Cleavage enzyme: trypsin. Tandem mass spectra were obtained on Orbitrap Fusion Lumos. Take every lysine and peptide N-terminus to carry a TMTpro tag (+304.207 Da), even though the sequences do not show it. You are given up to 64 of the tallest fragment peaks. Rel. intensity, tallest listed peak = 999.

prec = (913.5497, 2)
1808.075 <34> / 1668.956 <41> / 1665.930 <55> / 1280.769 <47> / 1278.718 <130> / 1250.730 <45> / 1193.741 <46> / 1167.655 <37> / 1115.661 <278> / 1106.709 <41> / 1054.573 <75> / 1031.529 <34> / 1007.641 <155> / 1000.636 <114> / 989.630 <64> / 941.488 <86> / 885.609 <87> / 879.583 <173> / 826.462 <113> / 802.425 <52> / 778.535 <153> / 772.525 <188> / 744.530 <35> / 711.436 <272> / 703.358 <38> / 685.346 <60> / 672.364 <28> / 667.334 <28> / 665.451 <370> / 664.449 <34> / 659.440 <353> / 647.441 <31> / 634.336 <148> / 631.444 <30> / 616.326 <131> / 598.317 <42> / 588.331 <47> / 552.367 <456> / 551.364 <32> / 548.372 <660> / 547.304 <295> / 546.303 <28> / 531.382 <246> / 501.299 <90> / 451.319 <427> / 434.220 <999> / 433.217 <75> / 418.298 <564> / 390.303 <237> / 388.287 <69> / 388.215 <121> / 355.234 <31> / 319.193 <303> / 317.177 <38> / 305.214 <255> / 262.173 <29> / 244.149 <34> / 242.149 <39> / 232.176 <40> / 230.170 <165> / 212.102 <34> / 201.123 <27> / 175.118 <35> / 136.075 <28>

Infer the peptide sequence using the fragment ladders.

For the precursor at m/z 913.5497 in charge state 2+, the neutral mass is 1825.085 Da.

With water plus a proton (19.018) as the starting point, the y ladder from the C-terminus reads:
y1 451.319: +432.301 = K(+304.21)
y2 548.372: +97.053 = P
y3 711.436: +163.064 = Y
y4 826.462: +115.026 = D
y5 941.488: +115.026 = D
y6 1054.573: +113.085 = L/I
y7 1167.655: +113.082 = L/I
From the last y ion to the intact peptide (MH+): 658.44 = a stretch that the mass alone does not identify

b series, read from the N-terminus, starting from a proton (1.007):
b1 418.298: +417.291 = L/I with the terminal +304.21
b2 531.382: +113.084 = L/I
b3 659.440: +128.058 = Q
b4 772.525: +113.085 = L/I
b5 885.609: +113.084 = L/I
b6 1000.636: +115.027 = D
b7 1115.661: +115.025 = D
b8 1278.718: +163.057 = Y
Beyond the last b ion, up to the whole peptide (MH+, less water): 529.36 = maybe K(+304.21) + P; order not shown

matched_peptide = IIQLLDDYPK; calculated_mass = 1825.085 Da. Telling L from I takes more than these masses.

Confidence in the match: 99%
Annotation:
mz,ion
451.319,y1
548.372,y2
711.436,y3
826.462,y4
941.488,y5
1054.573,y6
1167.655,y7
418.298,b1
531.382,b2
659.440,b3
772.525,b4
885.609,b5
1000.636,b6
1115.661,b7
1278.718,b8
390.303,a1
631.444,a3
744.530,a4
1250.730,a8
242.149,int. IQ
355.234,int. IQL
136.075,immonium Y
305.214,tag ion